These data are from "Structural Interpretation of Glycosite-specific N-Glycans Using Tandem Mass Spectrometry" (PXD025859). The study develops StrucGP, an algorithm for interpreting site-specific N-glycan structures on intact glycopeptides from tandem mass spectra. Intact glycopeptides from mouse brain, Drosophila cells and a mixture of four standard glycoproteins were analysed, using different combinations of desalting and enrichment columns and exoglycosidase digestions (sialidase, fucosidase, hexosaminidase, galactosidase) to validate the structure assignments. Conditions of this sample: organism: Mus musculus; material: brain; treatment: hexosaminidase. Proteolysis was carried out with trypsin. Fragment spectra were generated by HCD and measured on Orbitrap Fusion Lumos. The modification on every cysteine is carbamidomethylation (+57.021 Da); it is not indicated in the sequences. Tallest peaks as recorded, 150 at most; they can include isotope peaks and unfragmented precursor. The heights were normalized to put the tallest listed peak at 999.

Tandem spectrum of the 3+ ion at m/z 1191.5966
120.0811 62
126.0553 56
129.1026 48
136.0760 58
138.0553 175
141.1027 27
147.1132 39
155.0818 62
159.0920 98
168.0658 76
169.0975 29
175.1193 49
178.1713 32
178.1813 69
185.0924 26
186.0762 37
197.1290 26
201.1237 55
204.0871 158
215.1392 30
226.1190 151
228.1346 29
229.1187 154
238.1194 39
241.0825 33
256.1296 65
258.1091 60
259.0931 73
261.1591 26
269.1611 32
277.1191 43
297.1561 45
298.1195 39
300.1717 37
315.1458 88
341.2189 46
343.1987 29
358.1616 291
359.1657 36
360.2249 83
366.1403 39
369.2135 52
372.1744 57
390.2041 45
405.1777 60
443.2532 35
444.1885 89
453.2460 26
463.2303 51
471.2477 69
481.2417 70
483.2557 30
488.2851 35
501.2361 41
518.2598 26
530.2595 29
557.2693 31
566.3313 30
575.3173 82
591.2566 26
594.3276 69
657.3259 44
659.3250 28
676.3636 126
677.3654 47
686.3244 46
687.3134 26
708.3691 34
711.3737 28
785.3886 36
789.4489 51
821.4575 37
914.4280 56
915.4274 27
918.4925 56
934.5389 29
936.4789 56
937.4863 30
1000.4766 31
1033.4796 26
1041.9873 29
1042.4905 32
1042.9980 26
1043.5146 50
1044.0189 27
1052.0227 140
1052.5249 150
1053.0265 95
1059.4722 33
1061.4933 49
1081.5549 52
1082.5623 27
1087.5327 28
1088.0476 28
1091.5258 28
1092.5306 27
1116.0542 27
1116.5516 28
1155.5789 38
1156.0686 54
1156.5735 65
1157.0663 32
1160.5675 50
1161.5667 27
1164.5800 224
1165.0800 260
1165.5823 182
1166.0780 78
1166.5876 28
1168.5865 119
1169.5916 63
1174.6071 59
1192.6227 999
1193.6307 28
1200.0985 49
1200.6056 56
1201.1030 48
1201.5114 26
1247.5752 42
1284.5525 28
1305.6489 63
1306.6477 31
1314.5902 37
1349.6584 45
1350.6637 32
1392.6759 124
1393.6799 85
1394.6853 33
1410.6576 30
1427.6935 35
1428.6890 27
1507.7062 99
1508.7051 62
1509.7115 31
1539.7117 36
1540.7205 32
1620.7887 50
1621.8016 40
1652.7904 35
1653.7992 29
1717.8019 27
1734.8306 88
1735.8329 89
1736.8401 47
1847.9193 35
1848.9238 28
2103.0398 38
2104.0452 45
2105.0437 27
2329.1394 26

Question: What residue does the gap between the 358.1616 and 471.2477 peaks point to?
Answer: Observed difference: 113.0861. Matching residue: leucine or isoleucine (L/I). Residue mass: 113.0841.

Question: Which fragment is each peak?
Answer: 147.1132 -> y1 +K; 360.2249 -> y3 +NV; 488.2851 -> y4 +Q; 575.3173 -> y5 +S; 676.3636 -> y6 +T; 789.4489 -> y7 +I; 918.4925 -> y8 +E; 1081.5549 -> y9 +Y; 1168.5865 -> y10 +S; 1305.6489 -> y11 +H; 1392.6759 -> y12 +S; 1507.7062 -> y13 +D; 1620.7887 -> y14 +L; 1734.8306 -> y15 +N; 1847.9193 -> y16 +I; 2103.0398 -> y19 +PSA; 1052.0227 -> y19^2; 1087.5327 -> y20^2 +A; 1116.0542 -> y21^2 +G; 1164.5800 -> y22^2 +P; 1200.0985 -> y23^2 +A; 229.1187 -> b2 +VE; 358.1616 -> b3 +E; 471.2477 -> b4 +I; 657.3259 -> b5 +W; 785.3886 -> b6 +Q; 914.4280 -> b7 +E; 1061.4933 -> b8 +F; 129.1026 -> y1-H2O; 343.1987 -> y3-NH3; 1717.8019 -> y15-NH3; 1043.5146 -> y19-NH3^2; 1155.5789 -> y22-H2O^2; 201.1237 -> a2; 443.2532 -> a4; 141.1027 -> int(AP-CO); 155.0818 -> int(PG); 169.0975 -> int(AP); 185.0924 -> int(PS); 197.1290 -> int(IT-H2O); 215.1392 -> int(IT); 226.1190 -> int(APG); 228.1346 -> int(IN); 238.1194 -> int(APS-H2O); 241.0825 -> int(EE-H2O); 256.1296 -> int(APS); 258.1091 -> int(QE); 259.0931 -> int(EE); 261.1591 -> int(FL); 277.1191 -> int(EF); 297.1561 -> int(APGA); 300.1717 -> int(IW); 315.1458 -> int(WQ); 341.2189 -> int(INL); 369.2135 -> int(PSAI); 372.1744 -> int(EEI); 390.2041 -> int(EFL); 405.1777 -> int(QEF); 444.1885 -> int(WQE); 481.2417 -> int(PGAPSA); 483.2557 -> int(PSAIN); 518.2598 -> int(QEFL); 557.2693 -> int(EIWQ); 591.2566 -> int(WQEF); 120.0811 -> imm. F; 136.0760 -> imm. Y; 159.0920 -> imm. W; 359.1657 -> b3+i; 677.3654 -> y6+i; 915.4274 -> b7+i; 1044.0189 -> y19-NH3^2+i; 1052.5249 -> y19^2+i; 1053.0265 -> y19^2+2i; 1082.5623 -> y9+i; 1116.5516 -> y21^2+i; 1165.0800 -> y22^2+i; 1165.5823 -> y22^2+2i; 1166.0780 -> y22^2+3i; 1169.5916 -> y10+i; 1200.6056 -> y23^2+i; 1201.1030 -> y23^2+2i; 1306.6477 -> y11+i; 1393.6799 -> y12+i; 1394.6853 -> y12+2i; 1508.7051 -> y13+i; 1509.7115 -> y13+2i; 1621.8016 -> y14+i; 1735.8329 -> y15+i; 1736.8401 -> y15+2i; 1848.9238 -> y16+i; 2104.0452 -> y19+i; 2105.0437 -> y19+2i

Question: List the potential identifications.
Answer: VEEIWQEFLAPGAPSAINLDSHSYEITSQNVK
Probability: 0.99

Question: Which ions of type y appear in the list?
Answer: y1, y3, y4, y5, y6, y7, y8, y9, y10, y11, y12, y13, y14, y15, y16, y19, y20, y21, y22 and y23.

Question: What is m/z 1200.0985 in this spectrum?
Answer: Assignment for m/z 1200.0985: y23^2, i.e. the last 23 residues (APGAPSAINLDSHSYEITSQNVK), charge 2+.

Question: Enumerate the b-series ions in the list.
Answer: b2, b3, b4, b5, b6, b7 and b8.

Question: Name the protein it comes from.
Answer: Regulator of G-protein signaling 6 (RGS6, P49758, Homo sapiens), residues 384 to 415 (other genes whose proteins hold it: 2).